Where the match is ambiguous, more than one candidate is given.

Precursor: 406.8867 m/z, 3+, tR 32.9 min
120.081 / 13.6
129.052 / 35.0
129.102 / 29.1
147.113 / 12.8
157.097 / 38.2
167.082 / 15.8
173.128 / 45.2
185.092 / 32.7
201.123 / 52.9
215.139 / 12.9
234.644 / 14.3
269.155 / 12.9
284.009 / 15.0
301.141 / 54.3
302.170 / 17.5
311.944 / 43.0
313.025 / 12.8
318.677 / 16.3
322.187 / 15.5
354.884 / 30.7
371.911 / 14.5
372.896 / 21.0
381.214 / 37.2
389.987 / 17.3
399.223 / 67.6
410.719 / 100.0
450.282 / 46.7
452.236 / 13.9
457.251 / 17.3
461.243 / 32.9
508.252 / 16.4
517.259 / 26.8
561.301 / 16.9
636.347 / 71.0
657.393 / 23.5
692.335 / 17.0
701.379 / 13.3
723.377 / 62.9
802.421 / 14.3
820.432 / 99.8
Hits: {"PSLTPSGEFRK": 0.99}
Molecular formula: C54H87N15O17 | Theoretical neutral mass: 1217.6404 Da | Error: -1.8 ppm | Explained intensity: 68% | Bond coverage: 8 of 10 | Source protein: Nuclear pore complex protein Nup153 (NUP153, P49790) | Protein positions: 385-395 | Species: Homo sapiens
Peak assignments:
imm. F	120.08
y1-H2O	129.10
y1	147.11
a2	157.10
b2-H2O	167.08
SL-CO internal	173.13
b2	185.09
SL internal	201.12
LT internal	215.14
SLT internal	302.17
y5^2	318.68
b4-H2O	381.21
b4	399.22
y7^2	410.72
y3	450.28
y8-H2O^2	452.24
y8^2	461.24
y10^2	561.30
y5	636.35
y6	723.38
y7-H2O	802.42
y7	820.43

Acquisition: The sample analysed here came from Homo sapiens. Protease: trypsin. Note that fragmentation was by HCD.